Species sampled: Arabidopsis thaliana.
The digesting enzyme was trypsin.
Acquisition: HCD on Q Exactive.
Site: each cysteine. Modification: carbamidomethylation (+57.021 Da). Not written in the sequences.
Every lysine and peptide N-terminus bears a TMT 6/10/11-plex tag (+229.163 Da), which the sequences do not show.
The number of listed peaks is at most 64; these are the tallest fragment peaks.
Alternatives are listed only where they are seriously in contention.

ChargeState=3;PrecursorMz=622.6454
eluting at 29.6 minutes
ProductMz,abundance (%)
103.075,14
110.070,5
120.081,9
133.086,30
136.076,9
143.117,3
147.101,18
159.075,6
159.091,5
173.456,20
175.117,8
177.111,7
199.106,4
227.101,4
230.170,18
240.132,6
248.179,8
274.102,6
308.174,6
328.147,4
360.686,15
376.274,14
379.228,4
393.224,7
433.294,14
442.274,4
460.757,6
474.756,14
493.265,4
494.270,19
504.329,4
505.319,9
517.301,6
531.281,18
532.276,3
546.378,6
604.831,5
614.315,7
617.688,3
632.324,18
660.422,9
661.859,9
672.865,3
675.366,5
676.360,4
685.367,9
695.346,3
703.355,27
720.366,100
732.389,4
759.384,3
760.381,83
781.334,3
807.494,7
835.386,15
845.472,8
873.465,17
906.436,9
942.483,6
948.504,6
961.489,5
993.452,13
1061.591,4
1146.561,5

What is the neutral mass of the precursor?
A neutral mass of 1864.914 Da follows from (m/z − 1.00728) × 3.

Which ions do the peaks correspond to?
[(120.081, "Imm-F"), (159.075, "internal SA"), (159.091, "Imm-W"), (175.117, "y1"), (199.106, "internal PE-CO"), (227.101, "internal PE"), (230.170, "intact tag"), (274.102, "internal SAD"), (328.147, "internal PET"), (360.686, "y6 2+"), (393.224, "y3"), (494.270, "y4"), (531.281, "b2"), (614.315, "b3-H2O"), (632.324, "b3"), (675.366, "a4"), (703.355, "b4"), (720.366, "y6"), (732.389, "a5"), (760.381, "b5"), (835.386, "y7"), (845.472, "a6"), (873.465, "b6"), (906.436, "y8"), (942.483, "b7-H2O"), (993.452, "y9"), (1146.561, "b9")]

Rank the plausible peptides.
WDTAGLSADPETFAR, 99%

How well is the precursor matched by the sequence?
The m/z should be 622.6459 in theory, so the error is -0.8 ppm.

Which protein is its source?
Chlorophyll a-b binding protein 2, chloroplastic (LHCB1.1, P0CJ48), residues 80 to 94 (not unique: other genes encoding it, 8).

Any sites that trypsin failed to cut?
No site was missed.

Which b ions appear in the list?
b2, b3, b4, b5, b6 and b9.